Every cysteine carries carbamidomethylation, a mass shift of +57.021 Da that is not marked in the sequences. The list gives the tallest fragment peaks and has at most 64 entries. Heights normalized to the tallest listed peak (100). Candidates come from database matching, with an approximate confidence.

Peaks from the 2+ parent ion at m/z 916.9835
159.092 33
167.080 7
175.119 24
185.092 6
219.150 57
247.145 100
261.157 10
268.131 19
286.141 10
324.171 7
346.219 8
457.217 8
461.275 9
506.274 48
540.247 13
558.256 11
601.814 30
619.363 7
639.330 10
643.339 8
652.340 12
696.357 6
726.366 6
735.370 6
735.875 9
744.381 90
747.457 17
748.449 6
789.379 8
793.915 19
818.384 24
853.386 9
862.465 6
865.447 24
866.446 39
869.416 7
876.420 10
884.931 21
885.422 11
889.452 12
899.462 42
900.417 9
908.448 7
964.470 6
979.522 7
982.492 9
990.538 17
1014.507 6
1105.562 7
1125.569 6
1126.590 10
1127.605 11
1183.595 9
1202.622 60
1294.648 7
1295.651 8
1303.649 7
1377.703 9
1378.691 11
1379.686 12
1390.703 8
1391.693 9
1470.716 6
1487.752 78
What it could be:
1) FVVPSTPDQDKIPYAR (almost certain)
Chemical formula: C84H129N21O25
Precursor mass error: +3.1 ppm
Observed mass: 1831.952 Da
Residues the ladder does not order: F1-V2, Q9-D10, P13-A15
Explained peaks:
| m/z | ion |
|---|---|
| 167.08 | int PS-H2O |
| 175.12 | y1 |
| 185.09 | int PS |
| 219.15 | a2 |
| 247.15 | b2 |
| 268.13 | int PST-H2O |
| 286.14 | int PST |
| 506.27 | y4 |
| 601.81 | y10(2+) |
| 619.36 | y5 |
| 643.34 | y11-H2O(2+) |
| 652.34 | y11(2+) |
| 735.37 | y13-H2O(2+) |
| 735.88 | y13-NH3(2+) |
| 744.38 | y13(2+) |
| 747.46 | y6 |
| 793.92 | y14(2+) |
| 990.54 | y8 |
| 1105.56 | y9 |
| 1202.62 | y10 |
| 1390.70 | y12 |
| 1470.72 | y13-NH3 |
| 1487.75 | y13 |

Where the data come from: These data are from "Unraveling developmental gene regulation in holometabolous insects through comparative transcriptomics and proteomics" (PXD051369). Sample organism: Bombyx mori. The protein sample was treated with trypsin for digestion. Fragmentation: HCD; instrument: Orbitrap Exploris 480.